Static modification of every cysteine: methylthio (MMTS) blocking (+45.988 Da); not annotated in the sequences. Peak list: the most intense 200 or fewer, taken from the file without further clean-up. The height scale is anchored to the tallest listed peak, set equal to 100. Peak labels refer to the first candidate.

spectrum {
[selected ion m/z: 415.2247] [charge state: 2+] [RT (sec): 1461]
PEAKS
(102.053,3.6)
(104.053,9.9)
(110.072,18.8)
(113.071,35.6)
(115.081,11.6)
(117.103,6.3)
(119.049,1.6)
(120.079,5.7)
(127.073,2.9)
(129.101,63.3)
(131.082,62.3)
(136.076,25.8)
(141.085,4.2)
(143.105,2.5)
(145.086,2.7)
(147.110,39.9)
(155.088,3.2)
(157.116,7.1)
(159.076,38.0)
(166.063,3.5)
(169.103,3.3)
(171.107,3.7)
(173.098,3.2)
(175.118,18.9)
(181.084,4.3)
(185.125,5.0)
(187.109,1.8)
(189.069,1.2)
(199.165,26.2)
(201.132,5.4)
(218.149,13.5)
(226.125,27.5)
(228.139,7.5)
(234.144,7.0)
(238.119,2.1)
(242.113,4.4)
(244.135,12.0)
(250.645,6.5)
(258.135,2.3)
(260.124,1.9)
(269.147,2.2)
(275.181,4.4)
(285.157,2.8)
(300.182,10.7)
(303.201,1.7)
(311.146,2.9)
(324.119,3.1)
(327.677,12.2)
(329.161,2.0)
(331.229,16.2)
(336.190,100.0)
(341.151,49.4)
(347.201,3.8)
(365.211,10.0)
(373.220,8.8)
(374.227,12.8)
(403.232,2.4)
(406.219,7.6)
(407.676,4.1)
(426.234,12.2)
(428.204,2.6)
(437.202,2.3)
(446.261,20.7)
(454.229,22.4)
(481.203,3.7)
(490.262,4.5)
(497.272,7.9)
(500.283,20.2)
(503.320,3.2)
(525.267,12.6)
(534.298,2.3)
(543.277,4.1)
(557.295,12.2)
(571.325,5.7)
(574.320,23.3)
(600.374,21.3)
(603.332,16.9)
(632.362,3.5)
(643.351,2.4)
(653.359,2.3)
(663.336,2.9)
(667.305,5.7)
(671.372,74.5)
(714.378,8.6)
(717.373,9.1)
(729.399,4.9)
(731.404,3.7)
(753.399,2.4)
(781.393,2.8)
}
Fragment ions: 147.110: y1; 218.149: y2; 446.261: y4; 574.320: y5; 671.372: y6; 336.190: y6^2; 159.076: b2; 129.101: y1-H2O; 557.295: y5-NH3; 653.359: y6-H2O; 327.677: y6-NH3^2; 238.119: b3-H2O; 481.203: b5-H2O; 131.082: a2; 406.219: prec-H2O^2; 454.229: PQDL internal; 525.267: PQDLA internal
Leading candidate: GTPQDLAK
P(correct): 99%
Could also be: none
Elemental formula: C35H60N10O13 | Error: +0.9 ppm | Share of listed intensity explained: 47% | Bonds covered: 5 of 7 | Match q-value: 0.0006 | Residues whose order the peaks leave open: G1-T2, D5-L6

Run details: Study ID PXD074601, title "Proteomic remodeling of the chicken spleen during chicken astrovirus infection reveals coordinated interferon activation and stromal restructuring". The analysed material came from Gallus gallus. The sample: strain: specific-pathogen-free White Leghorn; material: spleen; time: 4 days post-infection. Digestion protease: trypsin. The spectra were recorded on Q Exactive.